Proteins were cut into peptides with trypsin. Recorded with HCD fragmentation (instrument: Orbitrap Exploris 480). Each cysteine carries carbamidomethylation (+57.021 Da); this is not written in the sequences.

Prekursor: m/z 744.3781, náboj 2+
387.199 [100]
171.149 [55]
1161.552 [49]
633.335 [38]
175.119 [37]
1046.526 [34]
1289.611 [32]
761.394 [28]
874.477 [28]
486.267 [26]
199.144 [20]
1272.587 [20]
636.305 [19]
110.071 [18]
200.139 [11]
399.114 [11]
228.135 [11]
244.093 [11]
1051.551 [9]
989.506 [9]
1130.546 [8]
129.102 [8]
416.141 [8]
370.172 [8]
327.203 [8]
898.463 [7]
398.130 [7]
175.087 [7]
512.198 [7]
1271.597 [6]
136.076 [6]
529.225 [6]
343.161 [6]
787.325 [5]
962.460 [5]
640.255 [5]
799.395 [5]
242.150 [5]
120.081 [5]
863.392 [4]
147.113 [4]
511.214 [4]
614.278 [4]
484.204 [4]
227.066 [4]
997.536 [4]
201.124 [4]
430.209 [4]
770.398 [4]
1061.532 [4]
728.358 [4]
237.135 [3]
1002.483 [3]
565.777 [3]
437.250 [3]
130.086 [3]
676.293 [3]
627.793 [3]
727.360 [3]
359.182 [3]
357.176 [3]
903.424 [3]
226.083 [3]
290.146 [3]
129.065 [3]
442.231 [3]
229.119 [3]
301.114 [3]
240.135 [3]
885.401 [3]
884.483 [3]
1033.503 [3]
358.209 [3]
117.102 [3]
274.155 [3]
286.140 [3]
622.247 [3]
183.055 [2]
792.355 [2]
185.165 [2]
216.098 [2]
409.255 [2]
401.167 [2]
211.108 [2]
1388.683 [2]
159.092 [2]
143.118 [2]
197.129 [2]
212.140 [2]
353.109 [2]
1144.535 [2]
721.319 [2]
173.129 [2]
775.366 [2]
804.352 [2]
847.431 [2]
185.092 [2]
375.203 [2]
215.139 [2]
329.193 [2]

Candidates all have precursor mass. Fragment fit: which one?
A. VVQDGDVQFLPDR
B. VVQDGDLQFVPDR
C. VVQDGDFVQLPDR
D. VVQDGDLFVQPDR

B, sequence VVQDGDLQFVPDR. Looking at matched b and y ions, we get 13 for A, 18 for B, 13 for C and 15 for D.

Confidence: 99%
Peak assignments:
387.199 → y3
171.149 → a2
1161.552 → y10
633.335 → y5
175.119 → y1
1046.526 → y9
1289.611 → y11
761.394 → y6
874.477 → y7
486.267 → y4
199.144 → b2
1272.587 → y11-NH3
636.305 → y11-H2O^2
200.139 → internal VQ-CO
228.135 → internal VQ
244.093 → internal QD
989.506 → y8
416.141 → internal QDGD
370.172 → y3-NH3
327.203 → b3
1271.597 → y11-H2O
343.161 → internal VQD
242.150 → internal LQ
120.081 → imm. F
614.278 → b6
201.124 → internal DL-CO
1002.483 → b9
727.360 → b7
357.176 → internal DLQ
290.146 → y2
442.231 → b4
229.119 → internal DL
301.114 → internal QDG
286.140 → internal GDL
216.098 → internal QD-CO
401.167 → internal DGDL
1388.683 → y12
197.129 → internal VP
1144.535 → y10-NH3
375.203 → internal QFV